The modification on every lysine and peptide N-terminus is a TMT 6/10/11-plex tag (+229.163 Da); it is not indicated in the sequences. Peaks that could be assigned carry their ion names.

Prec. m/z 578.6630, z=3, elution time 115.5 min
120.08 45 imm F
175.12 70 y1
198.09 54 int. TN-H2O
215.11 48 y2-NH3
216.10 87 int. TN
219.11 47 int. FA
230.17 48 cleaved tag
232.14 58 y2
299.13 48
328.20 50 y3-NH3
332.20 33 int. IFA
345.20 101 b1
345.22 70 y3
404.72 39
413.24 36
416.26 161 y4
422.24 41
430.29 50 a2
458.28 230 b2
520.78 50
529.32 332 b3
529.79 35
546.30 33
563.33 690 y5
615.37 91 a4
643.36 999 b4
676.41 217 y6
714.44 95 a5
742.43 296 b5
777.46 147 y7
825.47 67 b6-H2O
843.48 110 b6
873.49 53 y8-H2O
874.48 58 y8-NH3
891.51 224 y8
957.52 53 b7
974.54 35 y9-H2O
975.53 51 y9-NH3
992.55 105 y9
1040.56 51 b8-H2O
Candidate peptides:
1. DIANVTNTIFALGR [99%]
Modified residues: only the fixed ones | From protein: Muscle-specific protein 20 (Mp20, P14318) | Position in protein: 107-120 | Protein's organism: Drosophila melanogaster | Order taken from the database: none

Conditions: The sample was sourced from Drosophila melanogaster. Experimental condition: run type: fraction series; strain: w1118; material: thorax (skeletal muscle), male; mixed conditions: age 1 week and 8 weeks; fraction: 14. The protease used was trypsin. Measured on Orbitrap Fusion (HCD).